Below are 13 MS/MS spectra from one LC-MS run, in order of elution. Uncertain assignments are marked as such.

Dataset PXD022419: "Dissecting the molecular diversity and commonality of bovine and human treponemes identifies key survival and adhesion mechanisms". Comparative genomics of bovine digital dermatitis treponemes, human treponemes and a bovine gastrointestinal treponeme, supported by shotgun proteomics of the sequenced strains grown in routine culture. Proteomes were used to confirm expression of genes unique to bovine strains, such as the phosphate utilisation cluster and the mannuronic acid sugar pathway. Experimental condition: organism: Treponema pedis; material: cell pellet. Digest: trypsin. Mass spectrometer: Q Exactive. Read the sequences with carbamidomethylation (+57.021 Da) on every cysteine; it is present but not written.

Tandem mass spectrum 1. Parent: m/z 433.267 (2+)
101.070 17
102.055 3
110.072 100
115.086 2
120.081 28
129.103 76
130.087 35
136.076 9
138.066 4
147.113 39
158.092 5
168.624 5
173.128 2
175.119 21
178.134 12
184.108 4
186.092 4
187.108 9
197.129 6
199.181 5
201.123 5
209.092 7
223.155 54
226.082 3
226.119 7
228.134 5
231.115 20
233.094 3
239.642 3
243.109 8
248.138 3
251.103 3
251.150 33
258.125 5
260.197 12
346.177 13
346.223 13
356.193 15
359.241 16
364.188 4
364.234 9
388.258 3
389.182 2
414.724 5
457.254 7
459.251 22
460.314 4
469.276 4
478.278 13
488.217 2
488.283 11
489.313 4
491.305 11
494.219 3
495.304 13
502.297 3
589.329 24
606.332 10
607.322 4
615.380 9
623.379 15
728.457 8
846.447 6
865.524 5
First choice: HIINQIK
Probability correct: 98%
Modifications: none
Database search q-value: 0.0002
Measured neutral mass: 864.519 Da
Labelled peaks:
- 110.072: imm(H)
- 129.103: y1-H2O
- 223.155: a2
- 147.113: y1
- 130.087: y1-NH3
- 251.150: b2
- 101.070: imm(Q)
- 356.193: internal INQ
- 478.278: b4
- 346.223: b3-H2O
- 260.197: y2
- 606.332: b5
- 615.380: y5
- 364.234: b3
- 728.457: y6
- 243.109: internal NQ
- 865.524: parent
- 228.134: internal IN
- 469.276: internal IINQ
- 502.297: y4
- 388.258: y3
- 239.642: b4²⁺

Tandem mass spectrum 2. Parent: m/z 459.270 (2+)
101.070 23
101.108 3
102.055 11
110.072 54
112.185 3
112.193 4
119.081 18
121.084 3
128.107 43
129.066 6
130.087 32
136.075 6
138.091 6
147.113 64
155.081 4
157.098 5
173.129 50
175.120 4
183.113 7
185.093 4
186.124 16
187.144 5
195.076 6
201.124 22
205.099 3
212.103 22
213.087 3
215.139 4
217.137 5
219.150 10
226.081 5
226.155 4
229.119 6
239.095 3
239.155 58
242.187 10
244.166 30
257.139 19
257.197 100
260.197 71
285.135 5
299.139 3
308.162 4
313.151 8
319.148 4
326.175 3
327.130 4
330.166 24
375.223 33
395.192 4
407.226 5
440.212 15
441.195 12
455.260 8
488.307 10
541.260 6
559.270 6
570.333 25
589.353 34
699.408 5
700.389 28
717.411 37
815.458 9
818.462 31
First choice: SIQTIDLK
Probability correct: 99%
Modifications: none
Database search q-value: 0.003
Measured neutral mass: 916.525 Da
Labelled peaks:
- 260.197: y2
- 147.113: y1
- 173.129: a2
- 717.411: y6
- 589.353: y5
- 375.223: y3
- 130.087: y1-NH3
- 700.389: y6-NH3
- 330.166: internal TID
- 101.070: imm(Q)
- 201.124: b2
- 488.307: y4
- 242.187: y2-H2O
- 183.113: b2-H2O
- 699.408: y6-H2O
- 101.108: imm(K)

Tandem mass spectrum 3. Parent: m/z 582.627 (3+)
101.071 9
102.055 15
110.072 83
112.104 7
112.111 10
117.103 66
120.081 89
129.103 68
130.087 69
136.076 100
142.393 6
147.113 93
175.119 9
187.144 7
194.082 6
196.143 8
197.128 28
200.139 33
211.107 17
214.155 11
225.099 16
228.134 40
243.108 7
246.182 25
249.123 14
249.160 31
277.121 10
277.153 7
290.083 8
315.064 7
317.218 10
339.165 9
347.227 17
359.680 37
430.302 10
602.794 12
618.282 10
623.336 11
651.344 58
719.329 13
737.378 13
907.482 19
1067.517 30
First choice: VQNLSHCGINFETVK
Probability correct: 99%
Modifications: only the fixed ones
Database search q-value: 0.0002
Measured neutral mass: 1744.859 Da
Labelled peaks:
- 147.113: y1
- 120.081: imm(F)
- 110.072: imm(H)
- 130.087: y1-NH3
- 129.103: y1-H2O
- 228.134: b2
- 200.139: a2
- 1067.517: y9
- 246.182: y2
- 907.482: y8
- 347.227: y3
- 211.107: b2-NH3
- 225.099: internal SH
- 102.055: imm(E)
- 737.378: y6
- 602.794: y10²⁺
- 623.336: y5
- 101.071: imm(Q)
- 243.108: internal QN

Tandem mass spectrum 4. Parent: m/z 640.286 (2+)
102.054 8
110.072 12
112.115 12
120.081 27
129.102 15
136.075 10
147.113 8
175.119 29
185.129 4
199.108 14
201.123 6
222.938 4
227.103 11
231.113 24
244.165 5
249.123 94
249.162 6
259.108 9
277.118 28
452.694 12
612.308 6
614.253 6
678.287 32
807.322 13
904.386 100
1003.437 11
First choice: EFVPEMQEDR
Probability correct: 99%
Modifications: none
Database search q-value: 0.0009
Measured neutral mass: 1278.557 Da
Labelled peaks:
- 904.386: y7
- 249.123: a2
- 678.287: y5
- 175.119: y1
- 277.118: b2
- 120.081: imm(F)
- 199.108: internal PE-CO
- 807.322: y6
- 452.694: y7²⁺
- 227.103: internal PE
- 1003.437: y8
- 259.108: b2-H2O
- 102.054: a1

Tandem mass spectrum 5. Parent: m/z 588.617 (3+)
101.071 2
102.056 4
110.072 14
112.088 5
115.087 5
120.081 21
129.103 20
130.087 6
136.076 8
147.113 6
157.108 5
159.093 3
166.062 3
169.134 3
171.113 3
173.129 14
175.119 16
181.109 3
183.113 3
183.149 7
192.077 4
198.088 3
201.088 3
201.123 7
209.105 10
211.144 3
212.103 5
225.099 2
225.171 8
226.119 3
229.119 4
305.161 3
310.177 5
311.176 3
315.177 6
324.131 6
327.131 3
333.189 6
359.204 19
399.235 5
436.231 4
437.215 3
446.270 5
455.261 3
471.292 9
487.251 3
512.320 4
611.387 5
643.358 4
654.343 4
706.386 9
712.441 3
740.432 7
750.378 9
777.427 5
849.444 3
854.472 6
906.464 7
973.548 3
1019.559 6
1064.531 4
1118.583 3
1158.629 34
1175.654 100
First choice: IASHAQFNGM(+15.99)NMLTGR
Probability correct: 40%
Next best: IASHAQFNGMNM(+15.99)LTGR, 20%; anything else, 40%
Measured neutral mass: 1762.829 Da
Labelled peaks (first sequence):
- 120.081: imm(F)
- 175.119: y1
- 110.072: imm(H)
- 333.189: y3
- 315.177: y3-H2O
- 446.270: y4
- 112.088: imm(R-NH3)
- 157.108: y1-H2O
- 101.071: imm(Q)
Another precursor seems to contribute: RIELVENFR [z=2] - b3 399.235, y3 436.231, b4 512.320, b5 611.387, b6 740.432, y6 777.427, b7 854.472, y7 906.464, y8 1019.559

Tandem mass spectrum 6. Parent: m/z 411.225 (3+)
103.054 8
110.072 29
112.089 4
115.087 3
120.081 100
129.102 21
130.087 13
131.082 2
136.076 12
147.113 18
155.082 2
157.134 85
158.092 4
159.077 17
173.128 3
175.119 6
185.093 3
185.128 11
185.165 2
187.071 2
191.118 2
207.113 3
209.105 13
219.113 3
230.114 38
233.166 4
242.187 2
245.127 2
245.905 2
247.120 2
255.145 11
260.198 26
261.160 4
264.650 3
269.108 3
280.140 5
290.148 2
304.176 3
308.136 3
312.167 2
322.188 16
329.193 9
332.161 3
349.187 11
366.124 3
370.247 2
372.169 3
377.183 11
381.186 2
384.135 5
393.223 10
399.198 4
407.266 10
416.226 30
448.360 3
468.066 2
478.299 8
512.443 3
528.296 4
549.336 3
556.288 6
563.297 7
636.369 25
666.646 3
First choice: IAHAYLFSGPR
Probability correct: 99%
Modifications: none
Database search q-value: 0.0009
Measured neutral mass: 1230.653 Da
Labelled peaks:
- 120.081: imm(F)
- 157.134: a2
- 416.226: y4
- 110.072: imm(H)
- 322.188: b3
- 209.105: internal AH
- 136.076: imm(Y)
- 255.145: y2-NH3
- 185.128: b2
- 393.223: b4
- 329.193: y3
- 563.297: y5
- 175.119: y1
- 556.288: b5
- 280.140: internal AHA
- 158.092: y1-NH3
- 399.198: y4-NH3
- 233.166: internal LF-CO
- 261.160: internal LF
- 112.089: imm(R-NH3)
- 528.296: a5
- 304.176: b3-H2O
- 372.169: internal HAY
- 312.167: y3-NH3
- 155.082: internal GP

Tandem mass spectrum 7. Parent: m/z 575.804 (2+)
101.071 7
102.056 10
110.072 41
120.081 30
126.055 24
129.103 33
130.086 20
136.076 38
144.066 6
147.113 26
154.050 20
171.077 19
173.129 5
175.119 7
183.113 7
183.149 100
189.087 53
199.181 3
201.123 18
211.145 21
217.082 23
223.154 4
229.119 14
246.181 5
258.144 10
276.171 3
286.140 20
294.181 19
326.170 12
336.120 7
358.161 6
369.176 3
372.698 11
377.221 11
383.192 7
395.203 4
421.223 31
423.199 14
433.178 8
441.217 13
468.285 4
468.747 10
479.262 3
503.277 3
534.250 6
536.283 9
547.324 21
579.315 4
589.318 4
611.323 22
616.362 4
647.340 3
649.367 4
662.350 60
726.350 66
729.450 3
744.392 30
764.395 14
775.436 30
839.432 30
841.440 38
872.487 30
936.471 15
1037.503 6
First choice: IDGYIEDVVK
Probability correct: 90%
Modifications: none
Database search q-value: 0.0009
Measured neutral mass: 1149.593 Da
Labelled peaks:
- 136.076: imm(Y)
- 129.103: y1-H2O
- 147.113: y1
- 130.086: y1-NH3
- 286.140: b3
- 201.123: a2
- 229.119: b2
- 102.056: imm(E)
- 258.144: a3
- 1037.503: y9
- 246.181: y2
- 589.318: y5
Another precursor seems to contribute: SEPIDGLM(+15.99)FK [z=2] - b2 217.082, y2 294.181, y3 441.217, y5 611.323, y6 726.350, y7 839.432

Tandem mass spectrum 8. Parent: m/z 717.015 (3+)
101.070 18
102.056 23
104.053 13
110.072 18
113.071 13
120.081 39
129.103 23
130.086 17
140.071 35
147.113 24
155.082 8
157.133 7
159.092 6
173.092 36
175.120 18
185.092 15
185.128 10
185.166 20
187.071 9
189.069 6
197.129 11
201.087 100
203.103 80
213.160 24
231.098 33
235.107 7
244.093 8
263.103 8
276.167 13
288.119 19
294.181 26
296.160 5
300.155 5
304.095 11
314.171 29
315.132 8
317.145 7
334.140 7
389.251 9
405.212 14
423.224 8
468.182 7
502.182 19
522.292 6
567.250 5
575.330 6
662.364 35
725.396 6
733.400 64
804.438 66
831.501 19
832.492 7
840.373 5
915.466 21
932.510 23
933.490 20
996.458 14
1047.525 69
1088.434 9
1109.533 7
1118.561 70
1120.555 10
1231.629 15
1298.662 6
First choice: TEGMDFAVSDHQPVIVEFK
Probability correct: 90%
Modifications: none
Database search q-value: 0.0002
Measured neutral mass: 2148.023 Da
Labelled peaks:
- 203.103: a2
- 120.081: imm(F)
- 231.098: b2
- 294.181: y2
- 147.113: y1
- 129.103: y1-H2O
- 102.056: imm(E)
- 831.501: y7
- 288.119: b3
- 101.070: imm(Q)
- 110.072: imm(H)
- 130.086: y1-NH3
- 405.212: y3-H2O
- 104.053: imm(M)
- 304.095: internal GMD
- 423.224: y3
- 334.140: internal DFA
- 468.182: internal SDHQ
- 522.292: y4

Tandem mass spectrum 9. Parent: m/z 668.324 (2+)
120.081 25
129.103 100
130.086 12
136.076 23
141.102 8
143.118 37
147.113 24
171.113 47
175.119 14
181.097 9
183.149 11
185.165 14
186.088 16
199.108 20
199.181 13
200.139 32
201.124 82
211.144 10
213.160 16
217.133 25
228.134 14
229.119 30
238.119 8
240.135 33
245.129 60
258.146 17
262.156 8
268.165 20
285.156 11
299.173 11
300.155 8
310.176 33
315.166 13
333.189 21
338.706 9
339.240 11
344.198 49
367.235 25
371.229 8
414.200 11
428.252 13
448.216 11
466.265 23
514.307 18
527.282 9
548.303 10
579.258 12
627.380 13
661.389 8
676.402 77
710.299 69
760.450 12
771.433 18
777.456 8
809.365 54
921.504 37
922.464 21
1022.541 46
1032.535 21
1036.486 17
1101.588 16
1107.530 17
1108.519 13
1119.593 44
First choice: DIANLVMMDSAR
Probability correct: 99%
Modifications: none
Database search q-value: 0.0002
Measured neutral mass: 1334.633 Da
Labelled peaks:
- 201.124: a2
- 710.299: y6
- 809.365: y7
- 229.119: b2
- 333.189: y3
- 1036.486: y9
- 1107.530: y10
- 175.119: y1
- 579.258: y5
- 414.200: b4
- 299.173: internal IAN
- 448.216: y4
- 527.282: b5
- 300.155: b3
Another precursor seems to contribute: EKPFVLGLPTGSTPLGVYK [z=3] - y1 147.113, b2 258.146, y2 310.176, y4 466.265, y6 676.402, y7 777.456, y9 921.504

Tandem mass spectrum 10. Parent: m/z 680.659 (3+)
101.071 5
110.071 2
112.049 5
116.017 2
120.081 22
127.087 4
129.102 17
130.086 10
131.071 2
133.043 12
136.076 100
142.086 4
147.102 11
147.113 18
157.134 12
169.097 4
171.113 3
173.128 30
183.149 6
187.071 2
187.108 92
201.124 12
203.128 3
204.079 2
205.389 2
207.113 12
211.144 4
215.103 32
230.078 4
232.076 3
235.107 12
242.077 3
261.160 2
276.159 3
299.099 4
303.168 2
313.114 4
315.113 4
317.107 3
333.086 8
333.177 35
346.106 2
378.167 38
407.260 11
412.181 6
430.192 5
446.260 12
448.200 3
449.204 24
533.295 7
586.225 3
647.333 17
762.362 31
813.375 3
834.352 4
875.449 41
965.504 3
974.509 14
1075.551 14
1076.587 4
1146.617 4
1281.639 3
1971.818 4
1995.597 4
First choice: DVYAIGDCATVLDNSIGEK
Probability correct: 99%
Modifications: only the fixed ones
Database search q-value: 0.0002
Measured neutral mass: 2038.955 Da
Labelled peaks:
- 136.076: imm(Y)
- 187.108: a2
- 875.449: y8
- 378.167: b3
- 333.177: y3
- 215.103: b2
- 762.362: y7
- 173.128: internal TV-CO
- 449.204: b4
- 147.113: y1
- 129.102: y1-H2O
- 647.333: y6
- 1075.551: y10
- 974.509: y9
- 235.107: internal YA
- 133.043: imm(C(cam))
- 446.260: y4
- 207.113: internal YA-CO
- 201.124: internal TV
- 130.086: y1-NH3
- 333.086: internal GDC
- 533.295: y5
- 430.192: internal LDNS
- 299.099: internal DNS-H2O
- 1146.617: y11
- 230.078: internal DN
- 317.107: internal DNS
- 171.113: internal IG
- 276.159: y2
- 232.076: internal CA
- 187.071: internal GE
- 204.079: internal CA-CO

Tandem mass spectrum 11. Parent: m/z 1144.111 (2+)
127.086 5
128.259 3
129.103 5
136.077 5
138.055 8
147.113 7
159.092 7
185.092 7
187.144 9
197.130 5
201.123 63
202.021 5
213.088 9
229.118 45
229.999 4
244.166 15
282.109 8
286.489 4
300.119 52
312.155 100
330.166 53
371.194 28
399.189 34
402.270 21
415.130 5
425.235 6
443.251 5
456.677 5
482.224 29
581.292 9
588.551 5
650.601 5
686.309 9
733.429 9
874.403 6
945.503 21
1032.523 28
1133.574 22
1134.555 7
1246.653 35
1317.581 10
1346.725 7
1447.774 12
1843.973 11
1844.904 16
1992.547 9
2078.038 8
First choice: DITLPSDVTVLTSPDMTVAAIK
Probability correct: 90%
Modifications: none
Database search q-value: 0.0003
Measured neutral mass: 2286.207 Da
Labelled peaks:
- 312.155: b3-H2O
- 201.123: a2
- 330.166: b3
- 300.119: internal PSD
- 229.118: b2
- 1246.653: y12
- 399.189: internal PSDV
- 1032.523: y10
- 1133.574: y11
- 945.503: y9
- 402.270: y4
- 733.429: y7
- 213.088: internal PD
- 282.109: internal PSD-H2O
- 147.113: y1
- 185.092: internal PS
- 425.235: b4-H2O
- 129.103: y1-H2O
- 443.251: b4

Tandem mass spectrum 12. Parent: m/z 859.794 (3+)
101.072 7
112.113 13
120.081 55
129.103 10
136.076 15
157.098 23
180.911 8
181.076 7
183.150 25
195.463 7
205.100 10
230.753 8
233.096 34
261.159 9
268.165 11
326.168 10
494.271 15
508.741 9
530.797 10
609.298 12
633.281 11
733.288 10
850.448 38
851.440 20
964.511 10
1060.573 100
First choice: TMITKPEVFLLDEPLGALDAFTR
Probability correct: 60%
Next best: anything else, 40%
Measured neutral mass: 2576.360 Da
Labelled peaks:
- 1060.573: y10
- 120.081: imm(F)
- 850.448: y8
- 233.096: b2
- 494.271: y4
- 609.298: y5
- 268.165: internal PLG
- 530.797: y10²⁺
- 205.100: a2
- 261.159: internal FL

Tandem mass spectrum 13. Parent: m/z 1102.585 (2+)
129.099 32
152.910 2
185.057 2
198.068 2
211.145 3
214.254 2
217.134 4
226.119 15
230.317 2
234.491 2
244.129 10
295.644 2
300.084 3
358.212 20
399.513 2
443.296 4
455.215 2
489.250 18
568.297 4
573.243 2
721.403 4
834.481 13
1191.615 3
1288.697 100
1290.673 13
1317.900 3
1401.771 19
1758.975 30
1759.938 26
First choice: DSDKPFLLPIEDIFTIQGR
Probability correct: 90%
Modifications: none
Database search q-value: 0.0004
Measured neutral mass: 2203.155 Da
Labelled peaks:
- 1288.697: y11
- 1758.975: y15
- 358.212: internal PFL
- 1401.771: y12
- 834.481: y7
- 244.129: internal DK
- 721.403: y6
- 568.297: internal PIEDI
- 1191.615: y10
- 211.145: internal LP
- 300.084: b3-H2O
- 185.057: b2-H2O
- 455.215: internal PIED